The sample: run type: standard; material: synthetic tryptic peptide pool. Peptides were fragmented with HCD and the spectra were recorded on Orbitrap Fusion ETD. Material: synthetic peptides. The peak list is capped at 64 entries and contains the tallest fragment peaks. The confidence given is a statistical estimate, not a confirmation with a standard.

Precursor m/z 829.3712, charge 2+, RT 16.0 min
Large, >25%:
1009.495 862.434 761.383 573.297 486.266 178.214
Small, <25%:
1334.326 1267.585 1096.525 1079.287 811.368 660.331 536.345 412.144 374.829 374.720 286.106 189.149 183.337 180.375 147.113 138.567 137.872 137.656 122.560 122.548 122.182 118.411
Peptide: TSDSGNSFTTSSPQNK
Probability correct: 99%
Modified residues: none | Error: +3.1 ppm | Share of listed intensity explained: 62% | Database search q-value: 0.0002 | Order taken from the database: T1-S4, G5-N6, P13-N15
Interpreted peaks: 147.113 = y1, 286.106 = b3-H2O, 486.266 = y4, 573.297 = y5, 660.331 = y6, 761.383 = y7, 862.434 = y8, 1009.495 = y9, 1096.525 = y10, 1267.585 = y12